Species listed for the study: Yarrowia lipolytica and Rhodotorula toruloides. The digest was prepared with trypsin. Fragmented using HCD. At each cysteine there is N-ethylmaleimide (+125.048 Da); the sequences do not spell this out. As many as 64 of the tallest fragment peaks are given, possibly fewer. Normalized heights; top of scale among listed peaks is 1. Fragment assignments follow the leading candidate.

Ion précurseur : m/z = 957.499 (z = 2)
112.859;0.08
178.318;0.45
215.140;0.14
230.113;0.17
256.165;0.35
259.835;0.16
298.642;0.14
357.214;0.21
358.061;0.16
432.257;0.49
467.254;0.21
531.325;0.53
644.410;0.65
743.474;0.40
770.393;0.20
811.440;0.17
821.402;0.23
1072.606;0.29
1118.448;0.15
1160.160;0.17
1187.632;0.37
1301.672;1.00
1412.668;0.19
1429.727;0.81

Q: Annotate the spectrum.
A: y4 = 432.257, y5 +V = 531.325, y6 +I = 644.410, y7 +V = 743.474, y10 +DDV = 1072.606, y11 +D = 1187.632, y12 +N = 1301.672, y13 +Q = 1429.727, b3 +AAL = 256.165, b4 +T = 357.214, y14-H2O^2 = 770.393, y15-NH3^2 = 821.402, internal LT = 215.140, internal TQ = 230.113

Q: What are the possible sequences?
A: AALTQQNDDDVVIVSAVR, probability 0.99

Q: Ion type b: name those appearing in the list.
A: b3 and b4.

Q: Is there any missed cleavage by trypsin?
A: None present.

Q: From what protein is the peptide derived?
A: RHTO0S02e14972g1_1 (RHTO0S_02e14972g, A0A061AK10, Rhodotorula toruloides), residues 25 to 42; number of other genes with the same peptide: 1.

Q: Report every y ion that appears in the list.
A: y4, y5, y6, y7, y10, y11, y12 and y13.